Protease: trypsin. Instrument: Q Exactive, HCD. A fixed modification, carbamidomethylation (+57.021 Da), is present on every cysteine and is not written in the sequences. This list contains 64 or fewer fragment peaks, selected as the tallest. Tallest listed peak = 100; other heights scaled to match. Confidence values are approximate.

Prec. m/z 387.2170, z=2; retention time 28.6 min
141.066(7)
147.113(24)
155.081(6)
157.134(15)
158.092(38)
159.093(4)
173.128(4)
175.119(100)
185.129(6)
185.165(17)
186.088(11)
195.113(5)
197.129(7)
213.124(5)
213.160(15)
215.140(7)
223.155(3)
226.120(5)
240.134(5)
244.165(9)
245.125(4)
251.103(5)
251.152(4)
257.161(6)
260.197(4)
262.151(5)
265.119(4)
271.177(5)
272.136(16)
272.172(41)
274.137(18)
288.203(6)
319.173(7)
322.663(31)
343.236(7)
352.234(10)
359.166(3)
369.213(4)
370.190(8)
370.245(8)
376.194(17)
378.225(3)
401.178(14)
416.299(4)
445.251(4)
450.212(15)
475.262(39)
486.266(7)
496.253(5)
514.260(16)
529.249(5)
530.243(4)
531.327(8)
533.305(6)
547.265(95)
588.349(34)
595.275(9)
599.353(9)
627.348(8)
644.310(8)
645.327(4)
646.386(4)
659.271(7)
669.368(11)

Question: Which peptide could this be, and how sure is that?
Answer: NALVNSR
Reliability: 99%

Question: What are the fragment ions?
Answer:
158.092	a2+
175.119	y1+
186.088	b2+
245.125	y2-NH3+
262.151	y2+
271.177	a3+
359.166	y3-NH3+
376.194	y3+
475.262	y4+
588.349	y5+

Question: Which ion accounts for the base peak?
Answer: Identity of m/z 175.119: y1+ - the last residue (R), charge 1+.

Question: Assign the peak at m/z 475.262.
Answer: The peak at m/z 475.262 comes from y4+, that is, the last 4 residues (VNSR), charge 1+.

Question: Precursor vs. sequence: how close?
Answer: Computed m/z 387.2169, giving +0.4 ppm error.